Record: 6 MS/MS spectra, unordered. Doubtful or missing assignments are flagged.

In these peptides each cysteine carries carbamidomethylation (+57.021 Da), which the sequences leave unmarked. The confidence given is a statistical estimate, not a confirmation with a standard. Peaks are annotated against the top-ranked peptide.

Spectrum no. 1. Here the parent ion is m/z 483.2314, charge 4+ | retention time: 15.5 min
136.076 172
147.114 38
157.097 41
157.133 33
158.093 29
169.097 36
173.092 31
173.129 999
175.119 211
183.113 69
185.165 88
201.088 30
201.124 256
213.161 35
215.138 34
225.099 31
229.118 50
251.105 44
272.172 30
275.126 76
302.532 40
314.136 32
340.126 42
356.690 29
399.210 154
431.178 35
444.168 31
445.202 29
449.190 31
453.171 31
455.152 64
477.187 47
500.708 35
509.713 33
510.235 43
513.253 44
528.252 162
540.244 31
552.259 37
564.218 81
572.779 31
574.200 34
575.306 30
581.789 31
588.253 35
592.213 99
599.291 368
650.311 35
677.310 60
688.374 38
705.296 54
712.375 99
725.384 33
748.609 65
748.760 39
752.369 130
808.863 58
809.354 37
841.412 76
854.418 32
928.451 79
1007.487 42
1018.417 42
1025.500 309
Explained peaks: 175.119 [y1], 399.210 [y3], 528.252 [y4], 599.291 [y5], 712.375 [y6], 356.690 [y6++], 841.412 [y7], 928.451 [y8], 1025.500 [y9], 513.253 [y9++], 581.789 [y10++], 650.311 [y11++], 808.863 [y14++], 201.124 [b2], 540.244 [b15+++], 158.093 [y1-NH3], 510.235 [y4-H2O], 1007.487 [y9-H2O], 572.779 [y10-H2O++], 183.113 [b2-H2O], 173.129 [a2], 173.092 [internal-AE-CO], 201.088 [internal-AE], 225.099 [internal-SH], 229.118 [internal-LD], 275.126 [internal-HH], 314.136 [internal-PSE], 340.126 [internal-SDH], 431.178 [internal-LDSD], 455.152 [internal-DSDH], 477.187 [internal-SDHH]
Best match: SLLDSDHHPSEIAESHR - near certain

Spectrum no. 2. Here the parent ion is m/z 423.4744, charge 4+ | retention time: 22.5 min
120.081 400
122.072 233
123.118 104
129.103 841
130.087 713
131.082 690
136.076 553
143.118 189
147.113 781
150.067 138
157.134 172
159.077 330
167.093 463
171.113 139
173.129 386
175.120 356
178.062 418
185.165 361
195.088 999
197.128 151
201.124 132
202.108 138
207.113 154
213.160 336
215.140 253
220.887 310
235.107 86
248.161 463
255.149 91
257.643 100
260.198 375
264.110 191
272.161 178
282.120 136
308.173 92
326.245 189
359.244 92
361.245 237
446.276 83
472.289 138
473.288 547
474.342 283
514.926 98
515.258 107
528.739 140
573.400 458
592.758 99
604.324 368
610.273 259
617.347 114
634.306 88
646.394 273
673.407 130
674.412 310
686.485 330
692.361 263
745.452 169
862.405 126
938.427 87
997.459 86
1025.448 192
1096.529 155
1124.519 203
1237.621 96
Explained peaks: 147.113 [y1], 260.198 [y2], 692.361 [y11++], 171.113 [b2], 308.173 [b3], 129.103 [y1-H2O], 130.087 [y1-NH3], 143.118 [a2], 264.110 [internal-GHS-H2O], 282.120 [internal-GHS], 120.081 [F immonium], 136.076 [Y immonium]
Best match: IGHSFENRPMYVLK - very likely

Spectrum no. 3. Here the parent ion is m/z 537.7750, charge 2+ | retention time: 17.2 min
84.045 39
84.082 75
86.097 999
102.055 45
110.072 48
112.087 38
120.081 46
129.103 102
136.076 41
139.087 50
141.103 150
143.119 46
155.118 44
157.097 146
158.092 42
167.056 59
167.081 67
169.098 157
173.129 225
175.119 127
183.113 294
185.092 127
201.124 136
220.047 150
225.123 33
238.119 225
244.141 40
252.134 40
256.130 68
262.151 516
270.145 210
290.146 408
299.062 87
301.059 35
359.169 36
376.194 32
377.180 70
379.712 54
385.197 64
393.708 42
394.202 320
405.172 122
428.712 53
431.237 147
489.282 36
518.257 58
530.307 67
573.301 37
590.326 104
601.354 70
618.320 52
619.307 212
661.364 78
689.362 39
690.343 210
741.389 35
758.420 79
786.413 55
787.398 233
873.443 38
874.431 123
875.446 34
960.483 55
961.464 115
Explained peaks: 175.119 [y1], 530.307 [y4], 690.343 [y5], 787.398 [y6], 394.202 [y6++], 874.431 [y7], 201.124 [b2], 158.092 [y1-NH3], 428.712 [y7-H2O++], 183.113 [b2-H2O], 270.145 [b3-H2O], 173.129 [a2], 157.097 [internal-SP-CO], 167.081 [internal-SP-H2O], 185.092 [internal-SP], 84.045 [Q-NH3 immonium], 86.097 [L/I immonium], 112.087 [R-NH3 immonium]
Best match: SLSPCRAQR - toss-up

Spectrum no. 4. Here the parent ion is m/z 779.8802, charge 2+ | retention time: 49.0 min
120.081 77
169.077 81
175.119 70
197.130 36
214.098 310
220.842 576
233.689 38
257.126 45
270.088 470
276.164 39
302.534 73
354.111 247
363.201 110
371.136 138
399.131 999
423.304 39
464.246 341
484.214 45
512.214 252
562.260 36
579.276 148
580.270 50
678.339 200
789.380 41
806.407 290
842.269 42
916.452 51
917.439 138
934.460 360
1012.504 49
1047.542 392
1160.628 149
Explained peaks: 175.119 [y1], 806.407 [y6], 934.460 [y7], 1047.542 [y8], 512.214 [b4], 789.380 [y6-NH3], 916.452 [y7-H2O], 917.439 [y7-NH3]
Best match: (ac)-M(ox)PPQLQETRMNR - toss-up

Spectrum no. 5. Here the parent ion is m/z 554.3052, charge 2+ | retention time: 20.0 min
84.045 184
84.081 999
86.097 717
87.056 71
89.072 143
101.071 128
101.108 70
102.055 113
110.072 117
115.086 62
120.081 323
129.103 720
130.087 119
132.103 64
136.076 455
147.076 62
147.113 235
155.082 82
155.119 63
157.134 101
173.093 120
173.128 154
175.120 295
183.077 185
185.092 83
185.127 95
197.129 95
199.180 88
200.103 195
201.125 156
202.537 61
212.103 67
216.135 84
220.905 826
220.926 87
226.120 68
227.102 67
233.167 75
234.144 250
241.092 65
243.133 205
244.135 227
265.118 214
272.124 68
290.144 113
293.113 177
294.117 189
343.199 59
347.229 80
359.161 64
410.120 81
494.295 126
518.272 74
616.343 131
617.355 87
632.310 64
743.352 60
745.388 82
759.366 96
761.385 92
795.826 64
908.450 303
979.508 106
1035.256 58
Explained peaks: 147.113 [y1], 234.144 [y2], 347.229 [y3], 494.295 [y4], 979.508 [y9], 343.199 [b3], 761.385 [b7], 129.103 [y1-H2O], 130.087 [y1-NH3], 226.120 [b2-H2O], 227.102 [b2-NH3], 101.108 [a1], 216.135 [a2], 272.124 [internal-VDG], 84.081 [K-NH3 immonium], 86.097 [L/I immonium], 120.081 [F immonium]
Best match: KDVDGVFLSK - very likely

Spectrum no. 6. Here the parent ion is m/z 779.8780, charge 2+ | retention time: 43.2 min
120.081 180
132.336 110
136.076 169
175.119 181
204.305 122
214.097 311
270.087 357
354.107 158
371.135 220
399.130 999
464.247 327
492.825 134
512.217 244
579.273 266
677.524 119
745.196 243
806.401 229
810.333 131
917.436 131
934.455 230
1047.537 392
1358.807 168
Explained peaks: 175.119 [y1], 806.401 [y6], 934.455 [y7], 1047.537 [y8], 512.217 [b4], 917.436 [y7-NH3]
Best match: (ac)-M(ox)PPQLQETRMNR - likely

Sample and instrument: Digestion was done with trypsin. Which instrument and fragmentation? Q Exactive HF and HCD.